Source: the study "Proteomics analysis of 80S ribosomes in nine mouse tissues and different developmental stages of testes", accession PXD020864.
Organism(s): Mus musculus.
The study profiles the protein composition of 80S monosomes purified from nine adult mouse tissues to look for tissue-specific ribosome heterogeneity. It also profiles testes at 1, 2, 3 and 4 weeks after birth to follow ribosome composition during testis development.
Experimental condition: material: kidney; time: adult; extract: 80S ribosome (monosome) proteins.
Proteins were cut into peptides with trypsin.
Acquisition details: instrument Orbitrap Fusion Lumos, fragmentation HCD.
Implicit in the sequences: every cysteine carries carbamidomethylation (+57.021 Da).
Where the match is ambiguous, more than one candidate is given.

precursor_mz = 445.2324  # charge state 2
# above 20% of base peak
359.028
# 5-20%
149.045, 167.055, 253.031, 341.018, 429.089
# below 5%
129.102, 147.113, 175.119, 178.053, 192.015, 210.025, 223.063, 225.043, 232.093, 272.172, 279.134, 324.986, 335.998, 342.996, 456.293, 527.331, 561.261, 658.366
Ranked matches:
  SGSMAALPR | probable, 90%
PTMs: none
Monoisotopic mass: 888.4487 Da
Precursor mass error: +1.7 ppm
Matched intensity: 6%
Source protein: Solute carrier family 22 member 18 (Slc22a18, A0A0R4J0P7)
Location: 2-10
Species: Mus musculus
Neutral mass: 888.450 Da
Order taken from the database: S1-S3, A6-L7
Marked peaks: 175.12 = y1, 272.17 = y2, 456.29 = y4, 527.33 = y5, 658.37 = y6, 232.09 = b3